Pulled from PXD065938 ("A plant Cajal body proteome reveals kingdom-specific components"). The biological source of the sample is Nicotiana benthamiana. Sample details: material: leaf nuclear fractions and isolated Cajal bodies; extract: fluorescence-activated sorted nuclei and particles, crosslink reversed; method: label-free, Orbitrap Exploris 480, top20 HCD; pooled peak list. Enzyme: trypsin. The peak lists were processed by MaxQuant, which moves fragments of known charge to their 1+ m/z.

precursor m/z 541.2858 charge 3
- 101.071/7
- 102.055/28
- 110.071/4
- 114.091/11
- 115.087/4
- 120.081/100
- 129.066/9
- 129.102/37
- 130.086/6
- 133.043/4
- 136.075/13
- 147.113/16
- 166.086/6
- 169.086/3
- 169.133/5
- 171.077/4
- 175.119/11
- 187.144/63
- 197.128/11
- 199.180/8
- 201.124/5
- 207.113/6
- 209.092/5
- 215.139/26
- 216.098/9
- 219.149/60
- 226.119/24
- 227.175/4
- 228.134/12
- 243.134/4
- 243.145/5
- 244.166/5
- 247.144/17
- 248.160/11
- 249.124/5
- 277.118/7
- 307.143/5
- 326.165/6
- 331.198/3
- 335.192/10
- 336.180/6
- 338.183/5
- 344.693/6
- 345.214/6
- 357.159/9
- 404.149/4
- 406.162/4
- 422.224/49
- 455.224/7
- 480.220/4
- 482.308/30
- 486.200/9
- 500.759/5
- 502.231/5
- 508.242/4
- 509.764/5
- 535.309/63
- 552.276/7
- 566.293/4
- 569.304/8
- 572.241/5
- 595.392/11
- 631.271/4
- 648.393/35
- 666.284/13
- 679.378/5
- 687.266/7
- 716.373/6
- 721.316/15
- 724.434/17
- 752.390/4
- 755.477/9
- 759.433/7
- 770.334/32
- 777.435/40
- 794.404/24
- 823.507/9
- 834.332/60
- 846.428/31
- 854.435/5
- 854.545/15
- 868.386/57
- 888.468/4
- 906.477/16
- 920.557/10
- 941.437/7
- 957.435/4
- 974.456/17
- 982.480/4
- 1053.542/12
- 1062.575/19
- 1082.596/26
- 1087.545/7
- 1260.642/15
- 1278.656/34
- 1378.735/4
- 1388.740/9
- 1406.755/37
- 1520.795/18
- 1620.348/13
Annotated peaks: 147.11 -> y1+ +K, 248.16 -> y2+ +T, 335.19 -> y3+ +S, 422.22 -> y4+ +S, 535.31 -> y5+ +I, 648.39 -> y6+ +I, 777.44 -> y7+ +E, 906.48 -> y8+ +Q(+0.98), 1053.54 -> y9+ +F, 1278.66 -> y11+ +PQ, 1406.76 -> y12+ +K, 1520.80 -> y13+ +N, 216.10 -> b2+ +TN, 569.30 -> b5+ +KPQ, 716.37 -> b6+ +F, 974.46 -> b8+ +Q(+0.98)E, 1087.55 -> b9+ +I, 129.10 -> y1-H2O+, 130.09 -> y1-NH3+, 888.47 -> y8-H2O+, 1260.64 -> y11-H2O+, 1388.74 -> y12-H2O+, 752.39 -> y13-NH3++, 552.28 -> b5-NH3+, 957.44 -> b8-NH3+, 406.16 -> int FQ(+0.98)E, 502.23 -> int PQFQ(+0.98), 631.27 -> int PQFQ(+0.98)E, 101.07 -> imm(Q), 102.06 -> imm(E), 120.08 -> imm(F)
Shortlist: {"TNKPQFQ(+0.98)EIISSTK": 0.99}
Theoretical neutral mass: 1620.8359 Da; Mass error: -0.2 ppm; Intensity explained: 42%; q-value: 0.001; Precursor neutral mass: 1620.836 Da; Order taken from the database: P4-Q5